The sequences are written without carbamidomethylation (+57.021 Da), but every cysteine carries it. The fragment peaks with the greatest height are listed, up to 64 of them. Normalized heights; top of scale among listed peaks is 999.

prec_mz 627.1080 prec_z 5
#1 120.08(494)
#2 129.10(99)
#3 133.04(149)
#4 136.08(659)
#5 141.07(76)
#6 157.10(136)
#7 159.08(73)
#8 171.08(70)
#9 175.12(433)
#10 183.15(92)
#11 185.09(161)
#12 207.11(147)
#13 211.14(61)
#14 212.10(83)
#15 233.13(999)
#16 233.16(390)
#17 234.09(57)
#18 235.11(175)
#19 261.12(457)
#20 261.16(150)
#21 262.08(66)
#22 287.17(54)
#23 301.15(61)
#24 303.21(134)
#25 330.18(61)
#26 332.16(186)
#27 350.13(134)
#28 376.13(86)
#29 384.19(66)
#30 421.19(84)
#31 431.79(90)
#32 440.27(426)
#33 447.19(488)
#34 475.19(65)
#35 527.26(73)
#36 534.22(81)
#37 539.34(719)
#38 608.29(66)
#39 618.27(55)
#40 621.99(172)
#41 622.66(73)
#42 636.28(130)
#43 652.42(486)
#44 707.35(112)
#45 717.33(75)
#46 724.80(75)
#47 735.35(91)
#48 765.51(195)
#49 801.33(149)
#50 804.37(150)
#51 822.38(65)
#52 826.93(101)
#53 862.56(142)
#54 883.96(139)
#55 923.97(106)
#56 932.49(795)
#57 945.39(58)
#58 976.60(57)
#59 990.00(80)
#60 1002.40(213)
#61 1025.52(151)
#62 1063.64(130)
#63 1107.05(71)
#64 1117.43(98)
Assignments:
175.12,y1 +R
303.21,y2 +K
440.27,y3 +H
539.34,y4 +V
652.42,y5 +I
765.51,y6 +L
862.56,y7 +P
431.79,y7(2+)
976.60,y9 +GG
1063.64,y10 +S
826.93,y15(2+)
883.96,y16(2+) +N
932.49,y17(2+) +P
621.99,y17(3+)
990.00,y18(2+) +D
1025.52,y19(2+) +A
1107.05,y20(2+) +Y
261.16,b2 +FL
421.19,b3 +C
636.28,b6 +TGG
735.35,b7 +V
822.38,b8 +S
923.97,y17-NH3(2+)
618.27,b6-H2O
717.33,b7-H2O
804.37,b8-H2O
233.16,a2
608.29,a6
707.35,a7
129.10,int. GV-CO
141.07,int. TG-H2O
157.10,int. GV
159.08,int. TG
183.15,int. PL-CO
185.09,int. SP
207.11,int. YA-CO
211.14,int. PL
212.10,int. PN
233.13,int. PY-CO
234.09,int. CT-CO
235.11,int. YA
261.12,int. PY
262.08,int. CT
301.15,int. GGVS
332.16,int. PYA
350.13,int. YAD
376.13,int. NTC
447.19,int. PYAD
120.08,Imm-F
133.04,Imm-C(cam)
136.08,Imm-Y
Best candidate: FLCTGGVSPYADPNTCRGDSGGPLIVHKR - 99%
Molecular formula: C134H211N41O42S2
Monoisotopic mass: 3130.5077 Da
Matched intensity: 90%
Bonds covered: 20 of 28
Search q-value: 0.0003
Taxon: Homo sapiens
Measured neutral mass: 3130.504 Da

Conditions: The material is from Homo sapiens. Recorded for this sample: material: serum; clinical group: HLA-conferred type 1 diabetes risk; time: time of delivery. Digested with trypsin. Which instrument and fragmentation? Q Exactive HF and HCD.